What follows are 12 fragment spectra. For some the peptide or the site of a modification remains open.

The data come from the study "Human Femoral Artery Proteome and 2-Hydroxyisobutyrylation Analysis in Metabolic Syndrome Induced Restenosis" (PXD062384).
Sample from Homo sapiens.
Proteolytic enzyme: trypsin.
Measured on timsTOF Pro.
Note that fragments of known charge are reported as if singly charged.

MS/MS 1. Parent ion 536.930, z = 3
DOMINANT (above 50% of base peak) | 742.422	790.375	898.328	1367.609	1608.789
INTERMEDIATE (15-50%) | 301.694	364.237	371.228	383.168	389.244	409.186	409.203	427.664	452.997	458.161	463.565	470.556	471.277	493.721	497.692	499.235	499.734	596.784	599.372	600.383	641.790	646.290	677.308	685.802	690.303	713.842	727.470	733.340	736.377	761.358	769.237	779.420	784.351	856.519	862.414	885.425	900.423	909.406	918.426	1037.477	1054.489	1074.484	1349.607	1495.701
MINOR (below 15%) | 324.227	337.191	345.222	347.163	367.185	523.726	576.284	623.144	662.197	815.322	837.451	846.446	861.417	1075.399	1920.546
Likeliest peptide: LKEC[Carbamidomethyl]C[Cysteinyl]EKPLLEK
Probability: 0.90
Close rivals: none
Calculated monoisotopic mass: 1607.7721 Da; Share of listed intensity explained: 26%; Cleavages seen: 7 of 11; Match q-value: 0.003; Observed mass: 1607.768 Da
Peak labels: 324.23 = internal-PLL; 364.24 = y(6) 2+; 371.23 = b(3); 389.24 = y(3); 499.24 = y(11) 3+; 599.37 = y(5); 727.47 = y(6); 856.52 = y(7); 1349.61 = y(10)-H2O; 1367.61 = y(10); 1495.70 = y(11); 1608.79 = precursor

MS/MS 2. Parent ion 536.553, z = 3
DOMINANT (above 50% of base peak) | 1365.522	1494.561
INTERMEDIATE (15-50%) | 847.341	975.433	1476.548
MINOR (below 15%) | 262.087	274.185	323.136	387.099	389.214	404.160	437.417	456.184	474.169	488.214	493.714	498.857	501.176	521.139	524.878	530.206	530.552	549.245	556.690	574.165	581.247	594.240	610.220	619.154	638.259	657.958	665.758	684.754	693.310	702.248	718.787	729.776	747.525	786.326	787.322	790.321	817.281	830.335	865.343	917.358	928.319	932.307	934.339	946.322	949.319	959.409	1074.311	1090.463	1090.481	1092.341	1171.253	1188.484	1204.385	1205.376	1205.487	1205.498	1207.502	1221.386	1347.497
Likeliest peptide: IEC[Carbamidomethyl]DDKGD[Dehydrated]GSC[Carbamidomethyl]DVR
Probability: 0.80
Close rivals: IEC[Carbamidomethyl]DDKGDGS[Dehydrated]C[Carbamidomethyl]DVR (prob. 0.10)
Positional isomers that this scan does not fully resolve.
Observed mass: 1606.637 Da
Peak labels (first sequence): 274.19 = y(2); 389.21 = y(3); 488.21 = y(9) 2+; 498.86 = y(13) 3+; 530.21 = b(10) 2+; 530.55 = precursor-H2O 3+; 549.25 = y(4); 594.24 = y(11)-H2O 2+; 610.22 = b(11) 2+; 693.31 = y(6); 790.32 = y(7); 847.34 = y(8); 975.43 = y(9); 1090.46 = y(10); 1205.49 = y(11); 1347.50 = y(12)-H2O; 1365.52 = y(12); 1476.55 = y(13)-H2O; 1494.56 = y(13)

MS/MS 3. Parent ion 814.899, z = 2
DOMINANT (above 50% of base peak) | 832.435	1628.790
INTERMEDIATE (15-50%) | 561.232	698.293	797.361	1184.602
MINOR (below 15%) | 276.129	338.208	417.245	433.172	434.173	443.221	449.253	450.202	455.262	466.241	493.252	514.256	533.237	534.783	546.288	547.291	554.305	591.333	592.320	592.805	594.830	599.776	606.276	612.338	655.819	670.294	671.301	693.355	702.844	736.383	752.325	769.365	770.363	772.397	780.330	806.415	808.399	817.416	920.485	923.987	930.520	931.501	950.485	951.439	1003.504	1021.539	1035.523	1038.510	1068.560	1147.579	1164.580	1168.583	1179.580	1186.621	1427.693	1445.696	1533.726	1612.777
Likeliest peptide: [Delta:H(2)C(2)]-YNEQHVPGSPFTAR
Probability: 0.40
Close rivals: other (prob. 0.60)
Observed mass: 1627.783 Da
Peak labels: 433.17 = b(3); 533.24 = a(4); 534.78 = y(10) 2+; 561.23 = b(4); 591.33 = y(5); 670.29 = a(5); 698.29 = b(5); 769.37 = a(6); 780.33 = b(6)-NH3; 797.36 = b(6); 832.44 = y(8); 931.50 = y(9); 951.44 = b(8); 1068.56 = y(10); 1179.58 = y(11)-NH3; 1628.79 = precursor

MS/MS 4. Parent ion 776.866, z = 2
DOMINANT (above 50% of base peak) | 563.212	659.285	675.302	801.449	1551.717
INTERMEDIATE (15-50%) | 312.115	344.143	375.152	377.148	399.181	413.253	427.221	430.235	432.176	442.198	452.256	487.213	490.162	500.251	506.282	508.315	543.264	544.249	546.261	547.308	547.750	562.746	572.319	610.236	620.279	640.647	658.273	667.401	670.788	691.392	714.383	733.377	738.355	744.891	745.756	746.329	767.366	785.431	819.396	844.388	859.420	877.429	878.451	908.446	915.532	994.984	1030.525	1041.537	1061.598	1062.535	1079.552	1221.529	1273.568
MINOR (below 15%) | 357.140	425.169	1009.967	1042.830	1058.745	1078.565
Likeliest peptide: TGDTGMLPAN[Deamidated]YVEAI
Probability: 0.60
Close rivals: other (prob. 0.40)
Observed mass: 1551.717 Da
Peak labels: 357.14 = b(4)-H2O; 375.15 = b(4); 432.18 = b(5); 563.21 = b(6); 844.39 = b(9); 859.42 = y(8)-H2O; 877.43 = y(8); 1221.53 = b(12)

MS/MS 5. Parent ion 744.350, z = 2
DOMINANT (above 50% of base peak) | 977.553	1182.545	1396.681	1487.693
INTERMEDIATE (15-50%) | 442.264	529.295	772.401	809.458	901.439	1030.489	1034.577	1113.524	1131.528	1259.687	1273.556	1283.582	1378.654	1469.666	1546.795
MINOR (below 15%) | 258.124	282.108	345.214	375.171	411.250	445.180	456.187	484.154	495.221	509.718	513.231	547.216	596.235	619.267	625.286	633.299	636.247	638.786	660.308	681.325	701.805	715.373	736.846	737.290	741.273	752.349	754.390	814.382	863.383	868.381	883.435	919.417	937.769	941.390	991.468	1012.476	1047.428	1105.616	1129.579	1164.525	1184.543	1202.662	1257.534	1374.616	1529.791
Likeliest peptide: ITC[Carbamidomethyl]T[Dehydrated]EEGWSPTPK
Probability: 0.90
Close rivals: none
Calculated monoisotopic mass: 1486.6762 Da; Share of listed intensity explained: 38%; Cleavages seen: 10 of 12; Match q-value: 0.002; Observed mass: 1486.685 Da
Peak labels: 345.21 = y(3); 375.17 = b(3); 442.26 = y(4); 529.30 = y(5); 715.37 = y(6); 754.39 = y(7)-H2O; 772.40 = y(7); 883.44 = y(8)-H2O; 901.44 = y(8); 941.39 = b(8)-H2O; 1012.48 = y(9)-H2O; 1030.49 = y(9); 1113.52 = y(10); 1273.56 = y(11); 1374.62 = y(12); 1487.69 = precursor

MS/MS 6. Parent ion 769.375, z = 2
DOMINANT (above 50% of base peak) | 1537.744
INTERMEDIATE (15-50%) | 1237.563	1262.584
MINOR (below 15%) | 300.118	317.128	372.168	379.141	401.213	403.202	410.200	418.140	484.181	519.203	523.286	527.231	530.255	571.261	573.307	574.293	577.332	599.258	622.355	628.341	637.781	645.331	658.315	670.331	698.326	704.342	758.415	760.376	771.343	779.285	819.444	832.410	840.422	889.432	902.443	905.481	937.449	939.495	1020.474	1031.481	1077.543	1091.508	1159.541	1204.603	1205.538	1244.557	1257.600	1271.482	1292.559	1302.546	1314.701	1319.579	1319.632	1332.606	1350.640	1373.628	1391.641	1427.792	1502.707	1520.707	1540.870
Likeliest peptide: unassigned
Observed mass: 1536.735 Da

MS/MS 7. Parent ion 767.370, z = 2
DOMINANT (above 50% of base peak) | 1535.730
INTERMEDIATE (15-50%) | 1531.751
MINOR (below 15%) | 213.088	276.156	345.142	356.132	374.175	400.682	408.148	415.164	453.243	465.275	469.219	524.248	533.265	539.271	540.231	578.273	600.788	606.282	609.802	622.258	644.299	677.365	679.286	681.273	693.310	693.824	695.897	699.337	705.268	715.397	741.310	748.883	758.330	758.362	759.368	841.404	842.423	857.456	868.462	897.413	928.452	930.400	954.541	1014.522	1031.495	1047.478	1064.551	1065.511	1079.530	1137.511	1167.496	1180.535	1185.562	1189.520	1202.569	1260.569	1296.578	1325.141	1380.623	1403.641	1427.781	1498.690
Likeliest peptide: IW[Dioxidation]HHSFYNELR
Probability: 0.40
Close rivals: other (prob. 0.60)
Observed mass: 1532.725 Da
Peak labels: 469.22 = b(3); 606.28 = b(4); 693.31 = b(5); 758.36 = precursor-H2O 2+; 928.45 = y(7); 1065.51 = y(8); 1202.57 = y(9)

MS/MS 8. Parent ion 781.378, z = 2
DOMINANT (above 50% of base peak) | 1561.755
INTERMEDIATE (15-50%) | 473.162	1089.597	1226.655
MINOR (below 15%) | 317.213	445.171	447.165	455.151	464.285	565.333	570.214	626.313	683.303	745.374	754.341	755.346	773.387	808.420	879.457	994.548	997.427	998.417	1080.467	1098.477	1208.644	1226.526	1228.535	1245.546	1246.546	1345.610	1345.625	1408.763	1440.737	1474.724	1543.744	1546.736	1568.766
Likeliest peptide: C[Cysteinyl]LHPLANETFVAK
Probability: 0.85
Close rivals: other (prob. 0.15)
Calculated monoisotopic mass: 1560.7429 Da; Share of listed intensity explained: 90%; Cleavages seen: 8 of 12; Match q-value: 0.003; Observed mass: 1560.741 Da
Peak labels: 317.21 = y(3); 445.17 = a(3); 455.15 = b(3)-H2O; 464.29 = y(4); 473.16 = b(3); 565.33 = y(5); 570.21 = b(4); 626.31 = internal-PLANET; 683.30 = b(5); 754.34 = b(6); 808.42 = y(7); 879.46 = y(8); 997.43 = b(8); 1080.47 = b(9)-H2O; 1089.60 = y(10); 1098.48 = b(9); 1208.64 = y(11)-H2O; 1226.66 = y(11); 1228.54 = b(10)-NH3; 1245.55 = b(10); 1561.76 = precursor

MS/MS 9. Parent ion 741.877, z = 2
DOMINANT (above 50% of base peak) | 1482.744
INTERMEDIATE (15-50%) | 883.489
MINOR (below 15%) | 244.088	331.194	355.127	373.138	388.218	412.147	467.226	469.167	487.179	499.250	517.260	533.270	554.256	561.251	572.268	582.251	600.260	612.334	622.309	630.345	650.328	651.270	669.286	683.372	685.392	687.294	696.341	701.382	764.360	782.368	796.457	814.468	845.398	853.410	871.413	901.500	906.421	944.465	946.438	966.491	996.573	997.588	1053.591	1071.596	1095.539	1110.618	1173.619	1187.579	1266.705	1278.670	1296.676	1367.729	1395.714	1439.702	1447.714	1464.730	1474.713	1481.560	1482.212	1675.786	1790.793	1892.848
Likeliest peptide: DAGEGGLS[Dehydrated]LAIEGPSK
Probability: 0.85
Close rivals: other (prob. 0.15)
Calculated monoisotopic mass: 1481.7362 Da; Share of listed intensity explained: 76%; Cleavages seen: 12 of 15; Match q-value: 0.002; Observed mass: 1481.739 Da
Peak labels: 331.19 = y(3); 355.13 = b(4)-H2O; 373.14 = b(4); 388.22 = y(4); 412.15 = b(5)-H2O; 469.17 = b(6)-H2O; 487.18 = b(6); 499.25 = y(5)-H2O; 517.26 = y(5); 572.27 = a(7); 582.25 = b(7)-H2O; 600.26 = b(7); 612.33 = y(6)-H2O; 630.35 = y(6); 651.27 = b(8)-H2O; 669.29 = b(8); 683.37 = y(7)-H2O; 701.38 = y(7); 764.36 = b(9)-H2O; 782.37 = b(9); 796.46 = y(8)-H2O; 814.47 = y(8); 853.41 = b(10); 883.49 = y(9); 966.49 = b(11); 996.57 = y(10); 1053.59 = y(11); 1095.54 = b(12); 1110.62 = y(12); 1278.67 = y(14)-H2O; 1296.68 = y(14); 1367.73 = y(15); 1482.74 = precursor

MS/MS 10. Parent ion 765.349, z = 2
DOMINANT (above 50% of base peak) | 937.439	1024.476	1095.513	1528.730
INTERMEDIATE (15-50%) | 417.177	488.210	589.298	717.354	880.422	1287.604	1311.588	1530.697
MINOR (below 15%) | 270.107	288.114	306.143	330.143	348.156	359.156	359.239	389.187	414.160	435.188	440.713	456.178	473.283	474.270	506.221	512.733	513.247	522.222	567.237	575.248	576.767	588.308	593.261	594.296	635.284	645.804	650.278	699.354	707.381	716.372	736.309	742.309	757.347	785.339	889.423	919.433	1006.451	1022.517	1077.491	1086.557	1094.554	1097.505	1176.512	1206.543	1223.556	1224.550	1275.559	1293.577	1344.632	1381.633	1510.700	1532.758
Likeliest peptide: FASEASGYQDN[Deamidated]IAR
Probability: 0.80
Close rivals: FASEASGYQ[Deamidated]DNIAR (prob. 0.15)
Positional isomers that this scan does not fully resolve.
Observed mass: 1528.683 Da
Peak labels (first sequence): 306.14 = b(3); 359.16 = internal-ASEA; 359.24 = y(3); 417.18 = b(4)-H2O; 435.19 = b(4); 440.71 = y(7) 2+; 474.27 = y(4); 488.21 = b(5)-H2O; 506.22 = b(5); 512.73 = y(9) 2+; 575.25 = b(6)-H2O; 589.30 = y(5); 593.26 = b(6); 650.28 = b(7); 699.35 = y(6)-H2O; 717.35 = y(6); 880.42 = y(7); 919.43 = y(8)-H2O; 937.44 = y(8); 1006.45 = y(9)-H2O; 1024.48 = y(9); 1077.49 = y(10)-H2O; 1095.51 = y(10); 1206.54 = y(11)-H2O; 1224.55 = y(11); 1293.58 = y(12)-H2O; 1311.59 = y(12)

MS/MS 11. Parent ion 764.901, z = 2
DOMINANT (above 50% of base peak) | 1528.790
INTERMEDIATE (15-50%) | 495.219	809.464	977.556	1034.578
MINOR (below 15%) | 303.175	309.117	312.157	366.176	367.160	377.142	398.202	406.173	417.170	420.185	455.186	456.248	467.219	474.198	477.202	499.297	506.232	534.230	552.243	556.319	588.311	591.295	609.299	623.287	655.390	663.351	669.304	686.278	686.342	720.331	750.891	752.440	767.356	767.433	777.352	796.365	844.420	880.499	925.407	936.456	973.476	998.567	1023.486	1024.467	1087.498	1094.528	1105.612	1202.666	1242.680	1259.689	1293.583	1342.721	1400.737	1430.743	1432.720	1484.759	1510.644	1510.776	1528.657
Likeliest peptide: GET[Dehydrated]GPAGPAGPVGPVGAR
Probability: 0.85
Close rivals: GE[Dehydrated]TGPAGPAGPVGPVGAR (prob. 0.05)
Positional isomers that this scan does not fully resolve.
Calculated monoisotopic mass: 1527.7794 Da; Share of listed intensity explained: 78%; Cleavages seen: 13 of 17; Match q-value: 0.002; Observed mass: 1527.787 Da
Peak labels (first sequence): 303.18 = y(3); 309.12 = b(4)-H2O; 367.16 = internal-ET[Dehydrated]GP; 406.17 = b(5)-H2O; 495.22 = b(6); 499.30 = y(5); 534.23 = b(7)-H2O; 552.24 = b(7); 556.32 = y(6); 655.39 = y(7); 663.35 = y(16)-NH3 2+; 720.33 = b(9); 752.44 = y(8); 777.35 = b(10); 809.46 = y(9); 880.50 = y(10); 973.48 = b(12); 977.56 = y(11); 1034.58 = y(12); 1105.61 = y(13); 1202.67 = y(14); 1259.69 = y(15); 1342.72 = y(16); 1528.79 = precursor

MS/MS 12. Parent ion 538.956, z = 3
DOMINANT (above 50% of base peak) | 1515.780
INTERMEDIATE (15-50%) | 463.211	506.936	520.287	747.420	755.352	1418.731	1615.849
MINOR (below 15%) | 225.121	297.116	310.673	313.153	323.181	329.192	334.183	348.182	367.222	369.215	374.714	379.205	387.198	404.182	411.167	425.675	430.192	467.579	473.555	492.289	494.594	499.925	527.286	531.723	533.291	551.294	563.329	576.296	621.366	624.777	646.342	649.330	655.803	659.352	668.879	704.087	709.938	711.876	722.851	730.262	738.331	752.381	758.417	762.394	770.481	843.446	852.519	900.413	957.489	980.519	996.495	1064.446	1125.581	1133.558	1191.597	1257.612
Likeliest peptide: no reliable match
Observed mass: 1613.846 Da